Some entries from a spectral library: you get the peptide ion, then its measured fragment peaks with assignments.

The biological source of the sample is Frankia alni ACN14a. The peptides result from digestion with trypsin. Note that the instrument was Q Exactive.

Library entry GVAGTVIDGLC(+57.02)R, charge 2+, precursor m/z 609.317
129.102   999 <a2+>
733.367   822 <y6+>
505.255   668 <y4+>
157.097   595 <b2+>
620.282   486 <y5+>
832.435   381 <y7+>
990.504   312 <y9+>
355.070   249
86.097   248 <imm(L/I)>
1061.541   232 <y10+>
933.487   189 <y8+>
175.119   180 <y1+>
228.134   149 <b3+>
283.176   141
120.081   139
368.193   139 <b5-H2O+>
311.171   129
467.261   129 <b6-H2O+>
183.113   127
110.072   125
240.134   111
212.103   108 <int AGT-H2O>
248.160   103
230.114   90 <int AGT>
136.076   85
559.305   82
239.095   80
972.490   79 <y9-H2O+>
251.151   78
173.129   78
1043.532   78
386.202   73 <b5+>
1020.529   72
358.211   71 <a5+>
155.081   70
355.197   70
335.148   70 <y2+>
285.158   68 <b4+>
745.387   67
147.113   65
Confidence: 99%

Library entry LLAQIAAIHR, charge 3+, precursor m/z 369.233
86.097   999 <imm(L/I)>
567.337   446 <y5+>
199.181   406 <a2+>
200.103   397 <int AQ>
680.421   333 <y6+>
496.299   238 <y4+>
175.119   176 <y1+>
183.077   133
312.178   130 <y2+>
313.187   128 <int LAQ>
227.175   111 <b2+>
396.232   106 <y7-NH3++>
425.262   106 <y3+>
89.072   104
395.738   99
101.071   84 <imm(Q)>
157.134   75 <int LA-CO>
185.128   72 <int LA>
214.155   44
791.450   42 <y7-NH3+>
110.072   40 <imm(H)>
402.762   38
284.172   36 <y5++>
295.148   34 <y2-NH3+>
120.081   33
808.484   32 <y7+>
197.130   30
159.113   28
248.654   26 <y4++>
296.159   26
422.744   25
84.045   25 <imm(Q-NH3)>
166.050   24
196.145   22
367.198   22
340.714   22 <y6++>
550.313   21 <y5-NH3+>
172.108   20 <int AQ-CO>
402.260   19
440.265   19 <y8++>
Confidence: 99%